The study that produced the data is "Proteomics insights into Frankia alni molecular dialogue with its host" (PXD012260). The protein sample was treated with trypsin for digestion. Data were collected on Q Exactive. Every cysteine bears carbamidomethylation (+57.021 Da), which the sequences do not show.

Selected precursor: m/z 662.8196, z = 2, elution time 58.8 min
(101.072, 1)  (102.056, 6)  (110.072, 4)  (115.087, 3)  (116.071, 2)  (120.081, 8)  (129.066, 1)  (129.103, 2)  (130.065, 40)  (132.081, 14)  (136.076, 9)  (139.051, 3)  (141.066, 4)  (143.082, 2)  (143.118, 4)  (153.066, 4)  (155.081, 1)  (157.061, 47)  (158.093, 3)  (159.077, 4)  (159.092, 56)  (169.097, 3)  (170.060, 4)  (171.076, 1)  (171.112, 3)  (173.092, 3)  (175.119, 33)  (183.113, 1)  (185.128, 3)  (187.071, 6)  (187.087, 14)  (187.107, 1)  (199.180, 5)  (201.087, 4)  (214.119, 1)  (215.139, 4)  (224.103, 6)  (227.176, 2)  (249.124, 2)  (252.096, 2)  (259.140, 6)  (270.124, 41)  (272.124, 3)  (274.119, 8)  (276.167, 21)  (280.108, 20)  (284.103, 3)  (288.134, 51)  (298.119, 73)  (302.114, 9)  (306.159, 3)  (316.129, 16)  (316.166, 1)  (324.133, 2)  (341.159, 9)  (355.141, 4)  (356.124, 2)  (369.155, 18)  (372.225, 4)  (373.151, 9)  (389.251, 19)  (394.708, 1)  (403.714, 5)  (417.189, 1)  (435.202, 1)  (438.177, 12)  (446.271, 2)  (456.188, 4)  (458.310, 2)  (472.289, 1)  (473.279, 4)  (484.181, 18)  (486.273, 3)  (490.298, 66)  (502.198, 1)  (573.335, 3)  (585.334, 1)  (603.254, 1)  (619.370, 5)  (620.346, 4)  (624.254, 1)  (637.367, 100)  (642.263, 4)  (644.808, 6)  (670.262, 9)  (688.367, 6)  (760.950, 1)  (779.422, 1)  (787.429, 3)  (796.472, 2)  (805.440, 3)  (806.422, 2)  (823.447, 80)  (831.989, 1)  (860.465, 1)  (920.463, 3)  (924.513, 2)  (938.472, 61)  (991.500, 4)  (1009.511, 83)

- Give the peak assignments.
  175.12,y1+
276.17,y2+
389.25,y3+
490.30,y4+
637.37,y5+
823.45,y6+
938.47,y7+
1009.51,y8+
316.13,b2+
502.20,b4+
158.09,y1-NH3+
259.14,y2-NH3+
372.23,y3-NH3+
472.29,y4-H2O+
620.35,y5-NH3+
805.44,y6-H2O+
806.42,y6-NH3+
403.71,y6-NH3++
920.46,y7-H2O+
991.50,y8-H2O+
298.12,b2-H2O+
369.16,b3-H2O+
484.18,b4-H2O+
670.26,b5-H2O+
102.06,a1+
288.13,a2+
159.08,int(AD-CO)
187.07,int(AD)
215.14,int(TL)
249.12,int(FT)
274.12,int(DW-CO)
302.11,int(DW)
373.15,int(WAD)
417.19,int(WFT-H2O)
435.20,int(WFT)
120.08,immonium F
159.09,immonium W

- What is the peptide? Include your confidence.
  EWADWFTLTR
Confidence: 0.99

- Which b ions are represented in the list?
  b2 and b4.

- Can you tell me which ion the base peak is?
  The peak at m/z 637.367 is y5+: the last 5 residues (FTLTR), charge 1+.

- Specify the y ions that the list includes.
  y1, y2, y3, y4, y5, y6, y7 and y8.